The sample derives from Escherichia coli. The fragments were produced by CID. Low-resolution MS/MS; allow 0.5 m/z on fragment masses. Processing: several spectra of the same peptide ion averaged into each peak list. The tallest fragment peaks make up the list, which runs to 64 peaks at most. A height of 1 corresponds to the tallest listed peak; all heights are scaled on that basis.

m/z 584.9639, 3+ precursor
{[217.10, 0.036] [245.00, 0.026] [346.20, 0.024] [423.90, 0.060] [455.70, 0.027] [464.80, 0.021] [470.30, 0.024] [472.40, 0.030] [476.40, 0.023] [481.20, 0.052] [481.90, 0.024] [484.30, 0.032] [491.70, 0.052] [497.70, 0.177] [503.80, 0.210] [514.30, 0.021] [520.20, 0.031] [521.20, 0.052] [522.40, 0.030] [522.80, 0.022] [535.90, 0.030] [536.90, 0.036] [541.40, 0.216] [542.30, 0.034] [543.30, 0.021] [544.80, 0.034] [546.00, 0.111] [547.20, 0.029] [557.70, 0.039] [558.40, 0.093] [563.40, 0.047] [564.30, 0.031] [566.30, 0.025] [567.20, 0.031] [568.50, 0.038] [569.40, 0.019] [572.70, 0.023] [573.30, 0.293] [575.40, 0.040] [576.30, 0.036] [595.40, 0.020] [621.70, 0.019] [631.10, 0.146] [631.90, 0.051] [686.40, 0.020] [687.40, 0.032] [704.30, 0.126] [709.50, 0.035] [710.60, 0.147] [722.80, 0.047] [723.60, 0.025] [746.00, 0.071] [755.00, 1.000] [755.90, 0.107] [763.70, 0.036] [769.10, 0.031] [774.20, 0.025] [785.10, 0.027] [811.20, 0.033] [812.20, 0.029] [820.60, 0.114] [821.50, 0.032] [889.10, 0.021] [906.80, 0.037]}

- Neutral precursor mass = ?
  1751.870 Da, obtained as 3 × (m/z − 1.00728).

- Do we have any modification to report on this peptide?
  Yes. Present: oxidation on M4.

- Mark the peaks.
  a2: 217.10
b2: 245.00
b3: 346.20
y7(2+): 423.90
y4: 484.30
y13-H2O(3+): 497.70
y13(3+): 503.80
y14-H2O(3+): 541.40
y9(2+): 546.00
y11(2+): 631.10
y12(2+): 704.30
y6: 709.50
y13(2+): 755.00
y14(2+): 820.60

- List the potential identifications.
  IMTM(ox)AVEDHQPPLVR
P(correct): 0.99

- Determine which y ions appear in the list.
  y4, y6, y7, y9, y11, y12, y13 and y14.